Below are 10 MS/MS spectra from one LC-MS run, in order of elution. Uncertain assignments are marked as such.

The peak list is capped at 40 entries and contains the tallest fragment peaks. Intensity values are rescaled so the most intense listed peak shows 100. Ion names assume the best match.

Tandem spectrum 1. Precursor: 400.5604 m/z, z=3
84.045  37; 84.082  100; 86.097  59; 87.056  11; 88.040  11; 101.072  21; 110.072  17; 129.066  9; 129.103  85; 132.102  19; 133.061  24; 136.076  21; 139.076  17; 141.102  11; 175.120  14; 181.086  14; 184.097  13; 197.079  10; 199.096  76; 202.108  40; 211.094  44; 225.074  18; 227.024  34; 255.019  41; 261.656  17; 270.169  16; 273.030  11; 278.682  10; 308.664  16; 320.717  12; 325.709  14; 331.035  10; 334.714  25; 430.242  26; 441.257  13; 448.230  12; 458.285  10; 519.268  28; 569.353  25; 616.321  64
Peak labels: 448.23 y3 +SRW, 519.27 y4 +A, 616.32 y5 +P, 308.66 y5^2+, 129.10 b2^2+ +KK, 84.05 imm Q-NH3, 84.08 imm K-NH3, 101.07 imm Q
Plausible peptides: {"KKQQAPASRW": "90%"}
PTMs: none
Molecular formula: C53H86N18O14
Mass error: +1.9 ppm
Precursor neutral mass: 1198.659 Da

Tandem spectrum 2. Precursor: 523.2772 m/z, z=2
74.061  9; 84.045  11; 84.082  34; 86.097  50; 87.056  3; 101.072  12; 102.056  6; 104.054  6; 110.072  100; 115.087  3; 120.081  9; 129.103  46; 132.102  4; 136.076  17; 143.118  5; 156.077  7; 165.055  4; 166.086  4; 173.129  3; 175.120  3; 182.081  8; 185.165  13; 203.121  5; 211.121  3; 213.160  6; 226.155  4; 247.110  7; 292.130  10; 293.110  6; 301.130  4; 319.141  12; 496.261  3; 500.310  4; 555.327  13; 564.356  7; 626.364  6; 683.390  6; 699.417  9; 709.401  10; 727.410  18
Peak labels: 182.08 y1 +Y, 319.14 y2 +H, 555.33 b5, 626.36 b6 +A, 727.41 b7 +T, 301.13 y2-H2O, 211.12 b2-NH3, 709.40 b7-H2O, 699.42 a7, 185.17 internal-IV-CO, 213.16 internal-IV, 74.06 imm T, 86.10 imm L/I, 110.07 imm H, 136.08 imm Y
Plausible peptides: {"RAIVDATHY": "95%"}
PTMs: none
Molecular formula: C46H72N14O14
Mass error: +4.4 ppm
Precursor neutral mass: 1044.540 Da

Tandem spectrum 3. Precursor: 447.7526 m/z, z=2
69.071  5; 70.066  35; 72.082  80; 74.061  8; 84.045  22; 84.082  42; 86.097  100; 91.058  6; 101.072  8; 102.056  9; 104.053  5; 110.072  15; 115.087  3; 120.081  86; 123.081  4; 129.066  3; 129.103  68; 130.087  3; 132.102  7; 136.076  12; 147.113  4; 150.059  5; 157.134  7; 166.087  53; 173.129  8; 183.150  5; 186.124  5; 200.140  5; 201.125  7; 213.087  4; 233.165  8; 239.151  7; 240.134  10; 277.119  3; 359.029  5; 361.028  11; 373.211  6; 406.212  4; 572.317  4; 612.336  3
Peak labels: none made
Plausible peptides: no peptide assigned
Precursor neutral mass: 893.491 Da

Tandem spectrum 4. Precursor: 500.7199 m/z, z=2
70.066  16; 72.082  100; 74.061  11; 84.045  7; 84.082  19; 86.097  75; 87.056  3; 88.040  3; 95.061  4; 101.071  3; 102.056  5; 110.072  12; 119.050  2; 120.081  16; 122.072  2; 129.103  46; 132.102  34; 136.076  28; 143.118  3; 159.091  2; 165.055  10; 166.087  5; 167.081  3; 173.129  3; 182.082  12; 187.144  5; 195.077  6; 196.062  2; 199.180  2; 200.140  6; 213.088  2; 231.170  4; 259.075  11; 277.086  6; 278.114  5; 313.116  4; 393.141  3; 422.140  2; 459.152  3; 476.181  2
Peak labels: 132.10 y1 +L, 231.17 y2 +V, 277.09 b2 +EM(ox), 213.09 b2-CH4SO, 259.08 b2-H2O, 422.14 b3-H2O, 102.06 a1, 278.11 internal-YN, 393.14 internal-YND, 72.08 imm V, 74.06 imm T, 84.05 imm E-H2O, 86.10 imm L/I, 87.06 imm N, 88.04 imm D, 136.08 imm Y
Plausible peptides: {"EM(ox)YNDTVL": "30%", "something unlisted": "70%"}
Precursor neutral mass: 999.425 Da

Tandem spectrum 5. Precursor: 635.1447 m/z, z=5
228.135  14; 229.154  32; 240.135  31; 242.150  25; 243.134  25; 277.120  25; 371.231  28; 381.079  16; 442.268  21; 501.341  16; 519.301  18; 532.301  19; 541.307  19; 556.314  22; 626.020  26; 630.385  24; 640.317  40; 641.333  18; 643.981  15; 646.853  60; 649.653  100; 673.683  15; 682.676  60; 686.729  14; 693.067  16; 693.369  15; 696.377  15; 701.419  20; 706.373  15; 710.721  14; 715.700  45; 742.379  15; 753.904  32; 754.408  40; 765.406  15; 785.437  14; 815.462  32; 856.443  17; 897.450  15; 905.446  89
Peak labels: 501.34 y4, 630.39 y5 +E, 701.42 y6 +A, 815.46 y7 +N, 541.31 b9^2+, 646.85 b11^2+ +PN, 753.90 b13^2+ +VD, 905.45 b16^2+ +MGD, 649.65 b17^3+ +H, 682.68 b18^3+ +V, 715.70 b19^3+ +V, 242.15 y2-H2O, 243.13 y2-NH3, 532.30 b9-H2O^2+, 371.23 internal-EKI, 442.27 internal-AEKI, 754.41 b13^2+ iso1
Plausible peptides: {"RGKHRPTFTPNVDMGDHVVIVNAEKIQL": "90%"}
PTMs: none
Molecular formula: C139H227N43O40S
Mass error: +3.1 ppm
Precursor neutral mass: 3170.687 Da

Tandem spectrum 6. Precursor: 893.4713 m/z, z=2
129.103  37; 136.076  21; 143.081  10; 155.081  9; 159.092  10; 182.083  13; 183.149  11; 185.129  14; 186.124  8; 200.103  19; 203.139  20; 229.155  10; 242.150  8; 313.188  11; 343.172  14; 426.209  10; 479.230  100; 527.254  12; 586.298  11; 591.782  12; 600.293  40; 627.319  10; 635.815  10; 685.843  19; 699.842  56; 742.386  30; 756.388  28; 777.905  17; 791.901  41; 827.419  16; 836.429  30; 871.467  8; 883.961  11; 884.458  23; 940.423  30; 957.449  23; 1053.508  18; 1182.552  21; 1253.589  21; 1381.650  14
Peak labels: none made
Plausible peptides: unassigned
Precursor neutral mass: 1784.928 Da

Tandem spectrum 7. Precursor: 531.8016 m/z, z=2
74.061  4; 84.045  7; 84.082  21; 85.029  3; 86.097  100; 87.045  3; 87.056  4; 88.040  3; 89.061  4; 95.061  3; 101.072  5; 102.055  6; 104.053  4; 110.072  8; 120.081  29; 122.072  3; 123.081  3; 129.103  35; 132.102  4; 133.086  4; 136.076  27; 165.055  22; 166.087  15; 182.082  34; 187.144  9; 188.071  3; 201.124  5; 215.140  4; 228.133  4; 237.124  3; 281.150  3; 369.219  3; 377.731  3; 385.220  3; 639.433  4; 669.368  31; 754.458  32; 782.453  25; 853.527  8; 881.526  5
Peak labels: 182.08 y1 +Y, 281.15 y2 +V, 385.22 b3 +DLR, 669.37 b6 +IGN, 782.45 b7 +L, 881.53 b8 +V, 88.04 a1, 201.12 a2, 754.46 a7, 853.53 a8, 228.13 internal-NL, 86.10 imm L/I, 87.06 imm N, 136.08 imm Y
Plausible peptides: {"DLRIGNLVY": "85%", "something unlisted": "15%"}
PTMs: none
Molecular formula: C48H79N13O14
Mass error: +1.6 ppm
Precursor neutral mass: 1061.589 Da

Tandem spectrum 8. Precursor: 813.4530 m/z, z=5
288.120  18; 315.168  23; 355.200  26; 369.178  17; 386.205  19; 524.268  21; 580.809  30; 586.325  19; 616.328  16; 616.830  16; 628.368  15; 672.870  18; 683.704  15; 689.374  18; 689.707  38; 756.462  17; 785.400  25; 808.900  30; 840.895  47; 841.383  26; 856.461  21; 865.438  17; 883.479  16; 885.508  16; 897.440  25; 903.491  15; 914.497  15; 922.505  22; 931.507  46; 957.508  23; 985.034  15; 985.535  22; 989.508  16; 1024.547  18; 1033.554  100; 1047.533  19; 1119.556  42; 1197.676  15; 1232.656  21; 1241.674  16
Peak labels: none made
Plausible peptides: unidentified
Precursor neutral mass: 4062.229 Da

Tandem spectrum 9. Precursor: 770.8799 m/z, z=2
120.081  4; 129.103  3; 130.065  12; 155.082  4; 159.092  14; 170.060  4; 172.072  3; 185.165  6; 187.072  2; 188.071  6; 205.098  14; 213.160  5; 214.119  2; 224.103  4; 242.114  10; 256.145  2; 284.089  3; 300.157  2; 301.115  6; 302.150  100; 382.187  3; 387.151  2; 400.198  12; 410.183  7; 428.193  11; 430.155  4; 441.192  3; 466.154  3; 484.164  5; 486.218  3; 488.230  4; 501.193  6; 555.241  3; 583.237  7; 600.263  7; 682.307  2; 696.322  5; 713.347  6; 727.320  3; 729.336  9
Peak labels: none made
Plausible peptides: no reliable match
Precursor neutral mass: 1539.745 Da

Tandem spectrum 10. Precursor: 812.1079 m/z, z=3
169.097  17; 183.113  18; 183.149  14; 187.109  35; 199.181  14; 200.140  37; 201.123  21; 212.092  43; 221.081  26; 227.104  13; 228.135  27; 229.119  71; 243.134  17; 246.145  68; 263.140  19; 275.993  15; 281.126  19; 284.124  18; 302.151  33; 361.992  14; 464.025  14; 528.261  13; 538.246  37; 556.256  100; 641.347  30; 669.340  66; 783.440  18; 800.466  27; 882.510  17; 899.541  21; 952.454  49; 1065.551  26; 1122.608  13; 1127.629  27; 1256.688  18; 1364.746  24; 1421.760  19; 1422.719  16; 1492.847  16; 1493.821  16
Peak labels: 246.15 y2 +NL, 800.47 y7, 899.54 y8 +V, 1127.63 y10 +DL, 1256.69 y11 +E, 556.26 b5, 669.34 b6 +I, 952.45 b9 +GPE, 1065.55 b10 +I, 1422.72 b13 +LED, 228.14 y2-H2O, 229.12 y2-NH3, 783.44 y7-NH3, 882.51 y8-NH3, 538.25 b5-H2O, 528.26 a5, 641.35 a6, 200.14 internal-KA, 227.10 internal-PE, 243.13 internal-EI, 284.12 internal-GPE
Plausible peptides: {"(pyro)-QNMKAIGPEILEDLVRLEGVNL": "90%"}
PTMs: cyclisation to pyroglutamate on the N-terminus
Molecular formula: C107H180N28O34S
Mass error: +3.3 ppm
Precursor neutral mass: 2433.302 Da

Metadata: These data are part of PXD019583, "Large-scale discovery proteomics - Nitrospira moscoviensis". The biological source of the sample is Nitrospira moscoviensis. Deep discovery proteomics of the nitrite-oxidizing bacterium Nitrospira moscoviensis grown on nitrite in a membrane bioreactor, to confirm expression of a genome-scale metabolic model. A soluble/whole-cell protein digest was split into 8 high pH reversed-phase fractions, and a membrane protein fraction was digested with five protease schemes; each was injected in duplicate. Experimental condition: strain: M-1; genome: NZ_CP011801.1; material: cells; medium: NOB mineral salts medium with nitrite; setting: membrane bioreactor, steady state; extract: membrane protein fraction (DDM solubilised). Proteins were cut into peptides with chymotrypsin. For these measurements the instrument was Q Exactive.